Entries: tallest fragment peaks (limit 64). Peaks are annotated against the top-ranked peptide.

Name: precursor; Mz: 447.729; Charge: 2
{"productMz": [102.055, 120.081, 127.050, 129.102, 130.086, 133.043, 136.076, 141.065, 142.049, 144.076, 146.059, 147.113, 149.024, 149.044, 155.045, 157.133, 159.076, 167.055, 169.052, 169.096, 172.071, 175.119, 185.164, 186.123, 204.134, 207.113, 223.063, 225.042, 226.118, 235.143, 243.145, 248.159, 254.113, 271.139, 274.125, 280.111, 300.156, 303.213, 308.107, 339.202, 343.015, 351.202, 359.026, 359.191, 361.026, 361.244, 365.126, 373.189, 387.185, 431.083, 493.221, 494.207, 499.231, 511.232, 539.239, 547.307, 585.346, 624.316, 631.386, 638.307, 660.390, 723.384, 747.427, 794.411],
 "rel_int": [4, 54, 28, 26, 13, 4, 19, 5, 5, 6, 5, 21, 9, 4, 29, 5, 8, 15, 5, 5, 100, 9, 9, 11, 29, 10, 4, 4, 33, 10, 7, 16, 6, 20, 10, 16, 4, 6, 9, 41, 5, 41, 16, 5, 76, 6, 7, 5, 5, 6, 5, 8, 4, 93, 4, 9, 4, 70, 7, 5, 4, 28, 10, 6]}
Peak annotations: y1 +K = 147.11, y2 +G = 204.13, y3 +F = 351.20, y4 +C(+57.02) = 511.23, y5 +I = 624.32, y6 +V = 723.38, b2 +GN = 172.07, b3 +V = 271.14, y1-18 = 129.10, y1-17 = 130.09, y2-18 = 186.12, y4-18 = 493.22, y4-17 = 494.21, b2-17 = 155.05, b3-17 = 254.11, a2 = 144.08, a3 = 243.15, int C(+57.02)F-28 = 280.11, int C(+57.02)F = 308.11, int C(+57.02)FG = 365.13, int VIC(+57.02) = 373.19, F immonium = 120.08, C(cam) immonium = 133.04
Match: GNVIC(+57.02)FGK
Assignment confidence: 99%
Modifications: carbamidomethylation on C5 | Formula: C39H63N11O11S | Theoretical neutral mass: 893.4429 Da | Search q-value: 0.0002 | Source protein: Large ribosomal subunit protein uL16c (rpl16, P06383) | Location: 24-31 | Taxon: Marchantia polymorpha | Observed mass: 893.443 Da

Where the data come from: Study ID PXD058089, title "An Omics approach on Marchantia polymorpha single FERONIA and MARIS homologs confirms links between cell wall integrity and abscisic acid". Sample source (organism): Marchantia polymorpha. Recorded for this sample: run type: fraction series; material: thallus with rhizoids; pooled conditions: Tak-1, Tak-2, Mpfer-1, Mpmri-1; extract: strong cation exchange fractionation; fraction: SCX fraction 6. The proteins were cleaved with trypsin. Recorded with HCD fragmentation (instrument: Q Exactive Plus).